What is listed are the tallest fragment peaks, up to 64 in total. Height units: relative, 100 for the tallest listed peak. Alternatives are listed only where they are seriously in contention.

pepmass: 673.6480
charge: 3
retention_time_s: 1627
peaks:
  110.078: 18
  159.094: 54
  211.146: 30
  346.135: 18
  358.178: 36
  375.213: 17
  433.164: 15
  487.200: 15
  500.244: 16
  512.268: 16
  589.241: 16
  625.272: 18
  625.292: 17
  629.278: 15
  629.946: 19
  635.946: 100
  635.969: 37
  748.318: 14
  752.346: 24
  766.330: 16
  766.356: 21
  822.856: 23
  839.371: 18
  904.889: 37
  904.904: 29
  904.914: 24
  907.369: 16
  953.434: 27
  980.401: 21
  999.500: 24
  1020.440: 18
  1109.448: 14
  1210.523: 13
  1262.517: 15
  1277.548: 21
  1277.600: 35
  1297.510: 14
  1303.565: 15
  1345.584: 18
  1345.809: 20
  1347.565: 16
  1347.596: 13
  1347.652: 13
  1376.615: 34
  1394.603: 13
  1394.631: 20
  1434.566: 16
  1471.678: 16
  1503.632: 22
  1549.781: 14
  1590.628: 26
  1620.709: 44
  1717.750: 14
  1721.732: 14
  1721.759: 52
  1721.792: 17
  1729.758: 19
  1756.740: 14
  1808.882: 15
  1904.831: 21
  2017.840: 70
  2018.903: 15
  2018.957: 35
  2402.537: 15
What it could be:
1. LPSTEDVYDCRVEHWGL (0.99)
Calculated mass: 2017.9204 Da
Mass error: +0.9 ppm
Share of listed intensity explained: 29%
Cleavages seen: 9 of 16
From protein: HLA class II histocompatibility antigen, DR alpha chain (HLA-DRA, P01903)
Residues: 179-195
Taxon: Homo sapiens
Residues the ladder does not order: E5-D6, Y8-D9, C10-E13, W15-L17
Annotated peaks: 512.268 is y(4)+ | 999.500 is y(8)+ | 500.244 is y(8)++ | 1277.548 is y(10)+ | 1376.615 is y(11)+ | 1620.709 is y(13)+ | 1721.759 is y(14)+ | 904.904 is y(15)++ | 953.434 is y(16)++ | 211.146 is b(2)+ | 1020.440 is b(9)+ | 822.856 is b(14)++ | 625.292 is b(6)-H2O+ | 1262.517 is b(11)-NH3+ | 629.278 is int PSTEDV | 159.094 is W immonium

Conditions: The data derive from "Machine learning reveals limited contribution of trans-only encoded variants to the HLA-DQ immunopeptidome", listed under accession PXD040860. Sample origin: Homo sapiens. The peptides were not produced by a protease digestion step. The instrument was TripleTOF 5600.